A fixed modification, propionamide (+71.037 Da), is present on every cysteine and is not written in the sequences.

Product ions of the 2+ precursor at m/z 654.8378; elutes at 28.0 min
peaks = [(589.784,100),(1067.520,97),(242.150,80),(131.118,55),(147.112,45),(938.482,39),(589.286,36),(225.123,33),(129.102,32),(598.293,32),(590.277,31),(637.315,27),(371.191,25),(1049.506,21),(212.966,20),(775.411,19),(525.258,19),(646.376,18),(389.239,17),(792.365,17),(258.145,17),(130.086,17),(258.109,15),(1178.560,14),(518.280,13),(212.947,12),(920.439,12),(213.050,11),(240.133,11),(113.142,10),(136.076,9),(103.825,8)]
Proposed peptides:
1. IQEYEKELEK - 0.99
Modified residues: none; Molecular formula: C58H93N13O21; Intensity explained: 78%; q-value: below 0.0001; From protein: ATP synthase peripheral stalk subunit d, mitochondrial (ATP5PD, P13620); Precursor neutral mass: 1307.661 Da; Residues whose order the peaks leave open: L8-E9
Labelled peaks:
y1-H2O 129.102
y1-NH3 130.086
Y immonium 136.076
y1 147.112
b2-NH3 225.123
b2 242.150
int. QE 258.109
y2-H2O 258.145
b3 371.191
y3 389.239
y4 518.280
y8-H2O++ 525.258
y9-H2O++ 589.286
y9-NH3++ 589.784
y9++ 598.293
y5 646.376
y6 775.411
b7 920.439
y7 938.482
y8-H2O 1049.506
y8 1067.520
y9-NH3 1178.560

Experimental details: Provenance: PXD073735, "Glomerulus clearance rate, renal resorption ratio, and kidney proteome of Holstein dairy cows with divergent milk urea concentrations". The sample is from Bos taurus. Recorded for this sample: strain: German Holstein; material: kidney cortex and medulla; medium: total mixed ration, 15% crude protein. Protease used: trypsin. Acquisition was done on Q Exactive HF.